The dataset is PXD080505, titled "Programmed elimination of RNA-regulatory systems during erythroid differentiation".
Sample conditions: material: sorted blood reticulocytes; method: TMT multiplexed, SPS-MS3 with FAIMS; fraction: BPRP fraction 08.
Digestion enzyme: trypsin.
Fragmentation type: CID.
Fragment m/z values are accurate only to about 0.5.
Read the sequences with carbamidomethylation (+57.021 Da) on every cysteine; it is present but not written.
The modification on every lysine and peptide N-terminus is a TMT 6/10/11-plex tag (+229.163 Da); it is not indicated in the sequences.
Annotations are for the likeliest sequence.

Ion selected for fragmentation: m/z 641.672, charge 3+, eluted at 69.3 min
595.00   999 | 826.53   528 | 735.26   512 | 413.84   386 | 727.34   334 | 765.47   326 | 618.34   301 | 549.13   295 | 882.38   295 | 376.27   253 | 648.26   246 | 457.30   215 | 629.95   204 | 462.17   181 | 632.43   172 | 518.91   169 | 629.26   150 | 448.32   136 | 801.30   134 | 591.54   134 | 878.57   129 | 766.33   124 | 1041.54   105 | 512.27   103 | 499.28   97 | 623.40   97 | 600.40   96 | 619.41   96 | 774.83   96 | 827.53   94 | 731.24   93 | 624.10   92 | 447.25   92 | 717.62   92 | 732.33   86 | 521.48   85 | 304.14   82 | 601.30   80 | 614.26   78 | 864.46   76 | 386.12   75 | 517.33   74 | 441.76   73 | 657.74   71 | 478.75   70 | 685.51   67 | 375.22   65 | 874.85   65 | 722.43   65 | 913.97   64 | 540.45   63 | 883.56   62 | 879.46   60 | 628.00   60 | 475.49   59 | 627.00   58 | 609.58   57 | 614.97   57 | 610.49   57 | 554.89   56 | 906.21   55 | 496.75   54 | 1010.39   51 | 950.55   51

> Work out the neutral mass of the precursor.
Multiplying (m/z − 1.00728) by 3 gives a neutral mass of 1921.994 Da.

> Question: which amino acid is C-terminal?
R = arginine.

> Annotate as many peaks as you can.
y2 +ER at 304.14, y3 +A at 375.22, y4 +S at 462.17, y6 +GE at 648.26, y7 +S at 735.26, y8 +F at 882.38, y8²⁺ at 441.76, y9 +Q at 1010.39, y10²⁺ +S at 549.13, b4 at 614.26, b5 +L at 727.34, b6 +V at 826.53, b6²⁺ at 413.84, b8 +SQ at 1041.54, b8²⁺ at 521.48, b9²⁺ +F at 595.00, b12²⁺ +SGE at 731.24, b13²⁺ +S at 774.83, b15²⁺ +AE at 874.85, y9-H2O²⁺ at 496.75, b8-H2O²⁺ at 512.27, b12-H2O²⁺ at 722.43, b6 iso1 at 827.53, y8 iso1 at 883.56

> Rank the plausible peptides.
IGDVLVSQFSGESAER - confident

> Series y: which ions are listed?
y2, y3, y4, y6, y7, y8, y9 and y10.

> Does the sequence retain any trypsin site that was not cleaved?
No.